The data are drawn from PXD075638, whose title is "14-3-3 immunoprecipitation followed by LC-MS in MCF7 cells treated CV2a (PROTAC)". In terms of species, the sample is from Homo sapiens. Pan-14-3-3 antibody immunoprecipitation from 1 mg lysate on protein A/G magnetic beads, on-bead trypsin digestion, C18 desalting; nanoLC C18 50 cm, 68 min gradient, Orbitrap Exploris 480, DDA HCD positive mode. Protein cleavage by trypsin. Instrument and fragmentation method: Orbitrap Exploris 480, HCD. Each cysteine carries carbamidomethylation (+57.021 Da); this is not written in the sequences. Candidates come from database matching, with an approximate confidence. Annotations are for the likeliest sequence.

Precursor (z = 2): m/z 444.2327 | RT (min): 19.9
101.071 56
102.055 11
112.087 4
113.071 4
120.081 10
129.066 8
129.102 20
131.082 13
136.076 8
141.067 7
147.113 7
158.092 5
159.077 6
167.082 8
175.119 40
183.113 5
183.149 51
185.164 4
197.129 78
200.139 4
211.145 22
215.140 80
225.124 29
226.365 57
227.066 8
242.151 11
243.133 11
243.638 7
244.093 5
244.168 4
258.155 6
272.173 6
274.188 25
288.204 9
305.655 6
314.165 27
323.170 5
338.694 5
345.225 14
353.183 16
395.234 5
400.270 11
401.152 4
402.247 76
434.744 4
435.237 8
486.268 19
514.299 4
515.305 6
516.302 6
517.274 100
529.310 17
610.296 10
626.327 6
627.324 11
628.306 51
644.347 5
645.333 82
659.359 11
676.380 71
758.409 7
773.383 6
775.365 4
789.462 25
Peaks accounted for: [(101.071, "imm(Q)"), (102.055, "a1"), (112.087, "imm(R-NH3)"), (158.092, "y1-NH3"), (175.119, "y1"), (215.140, "a2"), (225.124, "b2-H2O"), (242.151, "int(LQ)"), (243.133, "b2"), (244.093, "int(QD)"), (288.204, "y2"), (314.165, "y6-H2O^2"), (323.170, "y6^2"), (345.225, "y3"), (353.183, "b3-H2O"), (402.247, "y4"), (517.274, "y5"), (627.324, "y6-H2O"), (628.306, "y6-NH3"), (645.333, "y6")]
Ranked matches: {"ELQDGGLR": "99%"}
Formula: C36H62N12O14 | Precursor mass error: +0.0 ppm | Intensity explained: 51% | Backbone bonds with an ion: 6 of 7 | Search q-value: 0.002 | Protein match: TBC1 domain family member 1 (TBC1D1, Q86TI0) | Taxon: Homo sapiens